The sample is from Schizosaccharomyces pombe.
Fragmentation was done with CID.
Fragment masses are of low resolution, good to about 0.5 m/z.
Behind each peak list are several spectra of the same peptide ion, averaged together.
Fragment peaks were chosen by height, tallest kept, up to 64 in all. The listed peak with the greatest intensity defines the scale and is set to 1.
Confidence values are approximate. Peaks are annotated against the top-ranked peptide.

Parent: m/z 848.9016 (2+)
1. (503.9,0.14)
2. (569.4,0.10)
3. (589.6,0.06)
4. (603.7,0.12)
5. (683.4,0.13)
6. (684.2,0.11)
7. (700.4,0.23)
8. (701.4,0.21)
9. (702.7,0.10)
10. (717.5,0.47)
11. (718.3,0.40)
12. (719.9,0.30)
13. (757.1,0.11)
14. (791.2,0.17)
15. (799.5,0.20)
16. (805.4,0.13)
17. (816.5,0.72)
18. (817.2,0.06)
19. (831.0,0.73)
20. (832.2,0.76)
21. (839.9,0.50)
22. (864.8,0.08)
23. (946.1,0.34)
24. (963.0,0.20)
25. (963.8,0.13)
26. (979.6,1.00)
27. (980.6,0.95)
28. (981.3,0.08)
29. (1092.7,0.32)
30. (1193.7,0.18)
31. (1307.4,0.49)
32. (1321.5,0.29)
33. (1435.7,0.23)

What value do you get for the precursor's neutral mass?
(m/z − 1.00728) × 2 = 1695.789 Da.

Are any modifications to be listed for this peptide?
Yes, it carries oxidation on M1.

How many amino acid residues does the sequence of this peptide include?
Its length is 14 residues.

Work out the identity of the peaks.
{"700.4": "b6-H2O or y6-NH3", "717.5": "y6", "799.5": "y7-NH3", "816.5": "y7", "839.9": "p-H2O²⁺", "979.6": "y8", "1092.7": "y9", "1193.7": "y10", "1307.4": "y11", "1321.5": "b11", "1435.7": "y12 or b12"}

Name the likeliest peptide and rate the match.
M(+15.99)NQNTLYVNNLNDK
Assignment confidence: near certain

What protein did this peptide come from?
Probable U2 small nuclear ribonucleoprotein B'' (msl1, Q7LL14), residues 1 to 14.

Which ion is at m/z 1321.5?
What appears at m/z 1321.5 is b11, namely the first 11 residues (MNQNTLYVNNL), charge 1+.

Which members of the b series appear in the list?
b11.